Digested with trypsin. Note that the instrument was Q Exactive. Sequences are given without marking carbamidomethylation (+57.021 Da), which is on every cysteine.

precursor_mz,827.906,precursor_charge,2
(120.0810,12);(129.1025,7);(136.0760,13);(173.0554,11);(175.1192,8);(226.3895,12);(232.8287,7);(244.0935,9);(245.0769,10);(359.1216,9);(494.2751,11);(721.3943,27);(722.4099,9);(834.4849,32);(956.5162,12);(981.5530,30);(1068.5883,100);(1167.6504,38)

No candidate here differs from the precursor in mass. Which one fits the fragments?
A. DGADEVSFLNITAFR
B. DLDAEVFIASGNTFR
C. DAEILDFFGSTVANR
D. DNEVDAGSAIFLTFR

A. b and y ions matched: 10 for A, 1 for B, 1 for C and 2 for D.

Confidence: very high
Ions assigned: y1 = 175.1192, y4 = 494.2751, y6 = 721.3943, y7 = 834.4849, y8 = 981.5530, y9 = 1068.5883, y10 = 1167.6504, b2 = 173.0554, b3 = 244.0935, b4 = 359.1216, DE internal = 245.0769, immonium F = 120.0810